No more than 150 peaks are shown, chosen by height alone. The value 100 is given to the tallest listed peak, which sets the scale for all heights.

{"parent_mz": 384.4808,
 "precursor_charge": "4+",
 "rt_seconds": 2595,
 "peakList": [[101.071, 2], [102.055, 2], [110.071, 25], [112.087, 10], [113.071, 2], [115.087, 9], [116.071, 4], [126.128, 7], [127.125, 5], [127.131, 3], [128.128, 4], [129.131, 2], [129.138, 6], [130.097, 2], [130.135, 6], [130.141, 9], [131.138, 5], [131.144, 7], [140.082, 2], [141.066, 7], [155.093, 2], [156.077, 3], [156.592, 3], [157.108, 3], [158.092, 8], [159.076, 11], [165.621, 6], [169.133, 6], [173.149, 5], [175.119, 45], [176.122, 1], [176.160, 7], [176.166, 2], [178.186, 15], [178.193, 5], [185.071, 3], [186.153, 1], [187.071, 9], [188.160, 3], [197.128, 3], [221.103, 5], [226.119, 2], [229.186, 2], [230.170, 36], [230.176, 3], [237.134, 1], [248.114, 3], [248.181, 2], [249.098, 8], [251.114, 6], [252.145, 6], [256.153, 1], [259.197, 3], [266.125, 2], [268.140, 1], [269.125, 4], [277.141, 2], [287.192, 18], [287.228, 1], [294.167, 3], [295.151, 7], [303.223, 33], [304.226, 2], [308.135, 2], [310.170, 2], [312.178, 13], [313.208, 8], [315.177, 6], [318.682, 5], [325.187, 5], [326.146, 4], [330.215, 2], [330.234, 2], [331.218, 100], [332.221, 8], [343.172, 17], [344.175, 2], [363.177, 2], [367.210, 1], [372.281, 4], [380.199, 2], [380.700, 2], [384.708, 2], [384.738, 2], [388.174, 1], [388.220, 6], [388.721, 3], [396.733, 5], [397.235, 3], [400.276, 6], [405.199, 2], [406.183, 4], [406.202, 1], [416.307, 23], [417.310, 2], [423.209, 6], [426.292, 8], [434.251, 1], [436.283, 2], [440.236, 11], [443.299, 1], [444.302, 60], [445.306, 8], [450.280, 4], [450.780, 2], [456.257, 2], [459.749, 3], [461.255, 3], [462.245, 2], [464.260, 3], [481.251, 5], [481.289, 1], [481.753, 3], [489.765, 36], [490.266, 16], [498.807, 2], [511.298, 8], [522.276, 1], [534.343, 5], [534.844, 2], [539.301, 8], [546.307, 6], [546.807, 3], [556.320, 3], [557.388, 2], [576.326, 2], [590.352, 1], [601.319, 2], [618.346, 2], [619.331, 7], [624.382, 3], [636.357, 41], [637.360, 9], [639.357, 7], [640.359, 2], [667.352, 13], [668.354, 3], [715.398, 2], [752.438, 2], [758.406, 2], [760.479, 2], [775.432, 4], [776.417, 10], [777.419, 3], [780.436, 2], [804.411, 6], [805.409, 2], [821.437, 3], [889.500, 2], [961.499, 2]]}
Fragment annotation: 175.119 (y1 +R); 312.178 (y2 +H); 156.592 (y2^2+); 440.236 (y3 +Q); 539.301 (y4 +V); 636.357 (y5 +P); 318.682 (y5^2+); 396.733 (y6^2+ +R); 461.255 (y7^2+ +E); 489.765 (y8^2+ +G); 546.307 (y9^2+ +L); 331.218 (b1 +[+229.1629]-T); 444.302 (b2 +L); 557.388 (b3 +L); 450.280 (b6^2+ +GER); 498.807 (b7^2+ +P); 157.108 (y1-18); 158.092 (y1-17); 294.167 (y2-18); 295.151 (y2-17); 423.209 (y3-17); 522.276 (y4-17); 619.331 (y5-17); 310.170 (y5-17^2+); 775.432 (y6-17); 388.220 (y6-17^2+); 961.499 (y8-17); 481.251 (y8-17^2+); 426.292 (b2-18); 303.223 (a1); 416.307 (a2); 159.076 (internal GE-28); 169.133 (internal PV-28); 187.071 (internal GE); 197.128 (internal PV); 266.125 (internal QH); 325.187 (internal PVQ); 343.172 (internal GER); 456.257 (internal LGER); 462.245 (internal PVQH); 481.289 (internal RPVQ); 101.071 (imm Q); 102.055 (imm E); 110.071 (imm H); 112.087 (imm R-17); 230.170 (intact tag); 126.128 (reporter); 127.125 (reporter); 127.131 (reporter); 128.128 (reporter); 129.131 (reporter); 129.138 (reporter); 130.135 (reporter); 130.141 (reporter); 131.138 (reporter); 131.144 (reporter); 176.122 (y1 isotope); 304.226 (a1 isotope); 332.221 (b1 isotope); 344.175 (internal GER isotope); 388.721 (y6-17^2+ isotope); 397.235 (y6^2+ isotope); 417.310 (a2 isotope); 445.306 (b2 isotope); 450.780 (b6^2+ isotope); 481.753 (y8-17^2+ isotope); 490.266 (y8^2+ isotope); 546.807 (y9^2+ isotope); 637.360 (y5 isotope)
Best match: [+229.1629]-TLLGERPVQHR (almost certain)
PTMs: a TMT 6/10/11-plex tag on the N-terminus
Elemental formula: C64[13C]4H116N21[15N]O18
Theoretical neutral mass: 1533.8942 Da
Intensity explained: 70%
Bonds covered: 10 of 10
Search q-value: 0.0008
Species: Homo sapiens
Measured neutral mass: 1533.894 Da
Residues the ladder does not order: none

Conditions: The sample comes from Homo sapiens. Enzymatic digestion was performed using trypsin. Acquisition: HCD on Q Exactive.